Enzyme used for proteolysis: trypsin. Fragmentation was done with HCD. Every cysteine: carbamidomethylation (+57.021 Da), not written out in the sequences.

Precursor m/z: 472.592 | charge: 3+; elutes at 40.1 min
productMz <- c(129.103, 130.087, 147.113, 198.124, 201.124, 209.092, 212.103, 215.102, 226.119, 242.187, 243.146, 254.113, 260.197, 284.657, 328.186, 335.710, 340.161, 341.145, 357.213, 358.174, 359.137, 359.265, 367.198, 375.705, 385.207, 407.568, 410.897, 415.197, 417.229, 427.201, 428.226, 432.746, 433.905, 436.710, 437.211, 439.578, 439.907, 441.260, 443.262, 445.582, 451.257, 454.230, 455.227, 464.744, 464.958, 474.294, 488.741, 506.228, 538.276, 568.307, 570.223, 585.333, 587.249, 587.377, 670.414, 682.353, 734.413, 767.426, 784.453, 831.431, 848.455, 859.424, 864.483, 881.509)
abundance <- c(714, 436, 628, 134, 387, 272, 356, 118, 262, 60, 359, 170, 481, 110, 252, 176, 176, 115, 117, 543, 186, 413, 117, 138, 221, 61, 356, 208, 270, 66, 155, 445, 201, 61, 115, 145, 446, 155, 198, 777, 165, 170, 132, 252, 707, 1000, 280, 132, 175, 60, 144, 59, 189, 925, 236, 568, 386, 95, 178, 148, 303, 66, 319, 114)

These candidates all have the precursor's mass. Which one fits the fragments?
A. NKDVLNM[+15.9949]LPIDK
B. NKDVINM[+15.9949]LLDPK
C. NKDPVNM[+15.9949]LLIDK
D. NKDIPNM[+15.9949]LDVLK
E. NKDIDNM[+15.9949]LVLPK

Candidate D. The b and y ion matches total 3 for A, 3 for B, 4 for C, 13 for D and 3 for E.

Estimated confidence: 0.98
Annotated peaks: y4 474.294, y5 587.377, y1-H2O 129.103, y1 147.113, b6 682.353, b3 358.174, y2 260.197, y1-NH3 130.087, y3 359.265, y6 734.413, b2 243.146, int(PN) 212.103, y7 848.455, b2-NH3 226.119, y8-NH3++ 464.744, int(LDV) 328.186, y6-CH4SO 670.414, b7++ 415.197, int(PNM[+15.9949]LD) 587.249, int(PNM[+15.9949]) 359.137, y7-CH4SO 784.453, b3-H2O 340.161, b4-NH3 454.230, p-CH4SO+++ 451.257, y7-NH3 831.431, int(DV) 215.102, int(KDI) 357.213, b3-NH3 341.145, y8-CH4SO 881.509, b5++ 284.657, b5 568.307, y2-H2O 242.187